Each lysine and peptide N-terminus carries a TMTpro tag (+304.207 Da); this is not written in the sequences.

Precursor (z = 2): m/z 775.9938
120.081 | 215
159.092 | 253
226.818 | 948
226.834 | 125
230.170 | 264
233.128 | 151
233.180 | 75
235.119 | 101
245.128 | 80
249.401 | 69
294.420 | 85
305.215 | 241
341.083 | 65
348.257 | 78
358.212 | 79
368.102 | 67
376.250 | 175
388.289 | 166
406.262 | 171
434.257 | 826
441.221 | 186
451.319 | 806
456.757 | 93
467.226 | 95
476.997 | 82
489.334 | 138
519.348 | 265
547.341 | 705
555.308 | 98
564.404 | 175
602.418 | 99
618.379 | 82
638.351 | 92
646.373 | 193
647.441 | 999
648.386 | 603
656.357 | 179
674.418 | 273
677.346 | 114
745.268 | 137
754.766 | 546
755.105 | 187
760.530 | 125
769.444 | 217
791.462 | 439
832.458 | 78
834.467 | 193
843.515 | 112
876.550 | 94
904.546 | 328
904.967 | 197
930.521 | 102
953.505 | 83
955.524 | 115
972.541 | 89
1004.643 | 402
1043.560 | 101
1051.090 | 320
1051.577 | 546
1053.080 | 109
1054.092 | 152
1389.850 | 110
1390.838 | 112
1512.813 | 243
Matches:
1. EIPFIPVK | 0.95
Modifications: only the fixed ones | Molecular formula: C63[13C]14H125N11[15N]4O17 | Monoisotopic mass: 1549.9729 Da | Error: +0.1 ppm | Intensity explained: 39% | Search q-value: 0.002 | Order not shown by the fragments: P3-F4, P6-V7
Peak annotations:
m/z 120.08: immonium F
m/z 305.22: whole tag
m/z 358.21: internal-IPF
m/z 406.26: a1+
m/z 434.26: b1+
m/z 451.32: y1+
m/z 519.35: a2+
m/z 547.34: b2+
m/z 647.44: y3+
m/z 760.53: y4+
m/z 791.46: b4+
m/z 876.55: a5+
m/z 904.55: b5+
m/z 1004.64: y6+

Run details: Proteins were digested with trypsin. Spectrometer: Orbitrap Fusion Lumos.